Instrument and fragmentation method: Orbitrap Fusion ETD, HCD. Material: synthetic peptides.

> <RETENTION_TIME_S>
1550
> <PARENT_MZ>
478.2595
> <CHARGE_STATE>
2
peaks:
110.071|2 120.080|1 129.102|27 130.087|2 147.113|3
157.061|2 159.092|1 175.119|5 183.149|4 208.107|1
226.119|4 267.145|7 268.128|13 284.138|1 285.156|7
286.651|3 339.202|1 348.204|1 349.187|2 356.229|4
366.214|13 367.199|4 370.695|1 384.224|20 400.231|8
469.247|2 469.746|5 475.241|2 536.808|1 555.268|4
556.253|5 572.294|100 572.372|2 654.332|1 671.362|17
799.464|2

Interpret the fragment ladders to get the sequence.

The precursor has m/z 478.2595 and charge 2+, which gives a neutral mass of 954.504 Da.

y ions: C-terminus first, starting mass water plus a proton (19.018):
y1 175.119: +156.101 = R
y3 475.241: +300.122 = a gap consistent with H + Y, or N + W
y4 572.294: +97.053 = P
y5 671.362: +99.068 = V
y6 799.464: +128.102 = K
From: last y ion; to: whole peptide (MH+); difference: 156.05 = N with the terminal +42.01

b ladder, starting at 1.007 for a proton, read from the N-terminus:
b1 157.061: +156.054 = N with the terminal +42.01
b2 285.156: +128.095 = K
b3 384.224: +99.068 = V

Sequence with mass gaps: (ac)-NKVP[300.122]R.

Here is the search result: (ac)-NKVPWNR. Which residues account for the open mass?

WN accounts for the 300.122 gap (calc. 300.122).
The peptide's calculated mass is 954.504 Da.

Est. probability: 0.85
Fragment matches: 157.06 b1 | 159.09 immonium W | 175.12 y1 | 267.15 b2-18 | 268.13 b2-17 | 284.14 internal PW | 285.16 b2 | 286.65 y4(2+) | 356.23 a3 | 366.21 b3-18 | 367.20 b3-17 | 384.22 b3 | 400.23 y6(2+) | 469.75 p-17(2+) | 475.24 y3 | 555.27 y4-17 | 572.29 y4 | 654.33 y5-17 | 671.36 y5 | 799.46 y6